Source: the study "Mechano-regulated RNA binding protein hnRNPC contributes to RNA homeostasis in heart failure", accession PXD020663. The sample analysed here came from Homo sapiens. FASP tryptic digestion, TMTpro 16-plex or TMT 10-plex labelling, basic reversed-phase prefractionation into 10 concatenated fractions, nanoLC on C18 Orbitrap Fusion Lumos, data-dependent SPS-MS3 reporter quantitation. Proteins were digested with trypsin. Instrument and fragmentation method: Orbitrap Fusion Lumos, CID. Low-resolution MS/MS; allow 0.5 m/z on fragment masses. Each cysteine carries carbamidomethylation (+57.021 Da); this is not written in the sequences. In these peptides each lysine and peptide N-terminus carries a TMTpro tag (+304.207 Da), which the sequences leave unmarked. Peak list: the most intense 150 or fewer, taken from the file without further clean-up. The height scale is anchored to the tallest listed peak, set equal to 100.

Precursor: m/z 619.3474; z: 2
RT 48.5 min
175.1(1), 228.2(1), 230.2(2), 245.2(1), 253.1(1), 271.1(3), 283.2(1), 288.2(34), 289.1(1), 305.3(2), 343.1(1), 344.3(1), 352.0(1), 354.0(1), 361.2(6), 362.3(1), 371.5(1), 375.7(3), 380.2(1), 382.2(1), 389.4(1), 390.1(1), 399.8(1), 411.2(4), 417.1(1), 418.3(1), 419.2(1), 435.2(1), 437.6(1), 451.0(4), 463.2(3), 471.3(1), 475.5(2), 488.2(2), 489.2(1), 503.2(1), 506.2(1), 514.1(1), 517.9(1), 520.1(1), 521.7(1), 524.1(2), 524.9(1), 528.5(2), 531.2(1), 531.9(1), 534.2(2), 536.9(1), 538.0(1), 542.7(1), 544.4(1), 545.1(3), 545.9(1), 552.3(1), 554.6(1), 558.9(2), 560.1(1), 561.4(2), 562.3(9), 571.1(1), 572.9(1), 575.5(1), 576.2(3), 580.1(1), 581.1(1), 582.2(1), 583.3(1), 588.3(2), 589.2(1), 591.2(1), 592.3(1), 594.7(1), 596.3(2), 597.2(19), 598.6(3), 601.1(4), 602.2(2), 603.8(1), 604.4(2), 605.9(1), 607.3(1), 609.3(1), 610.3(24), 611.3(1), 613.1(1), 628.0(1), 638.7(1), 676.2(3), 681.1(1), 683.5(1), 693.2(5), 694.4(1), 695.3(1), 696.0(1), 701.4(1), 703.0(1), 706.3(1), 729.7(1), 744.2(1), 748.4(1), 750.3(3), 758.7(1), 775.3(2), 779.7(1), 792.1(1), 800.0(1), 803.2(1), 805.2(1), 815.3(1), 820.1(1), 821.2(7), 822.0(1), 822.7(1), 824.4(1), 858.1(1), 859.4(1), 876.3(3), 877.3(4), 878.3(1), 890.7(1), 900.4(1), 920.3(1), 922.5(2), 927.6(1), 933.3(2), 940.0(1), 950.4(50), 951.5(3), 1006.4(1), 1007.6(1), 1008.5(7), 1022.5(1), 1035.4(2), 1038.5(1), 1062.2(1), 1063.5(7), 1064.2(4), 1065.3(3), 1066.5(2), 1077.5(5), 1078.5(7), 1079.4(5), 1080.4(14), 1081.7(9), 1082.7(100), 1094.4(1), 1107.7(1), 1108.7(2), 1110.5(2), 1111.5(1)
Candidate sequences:
1) GTVMGAEIR (50%)
2) GTVMGAELR (50%)
Leucine and isoleucine cannot be told apart here.
Observed mass: 1236.680 Da
Explained peaks (best match):
288.2  y(2)
545.1  y(5)
676.2  y(6)
775.3  y(7)
876.3  y(8)
463.2  b(2)
562.3  b(3)
693.2  b(4)
750.3  b(5)
821.2  b(6)
950.4  b(7)
1063.5  b(8)
271.1  y(2)-NH3
922.5  a(7)
610.3  p-H2O 2+
951.5  b(7) 13C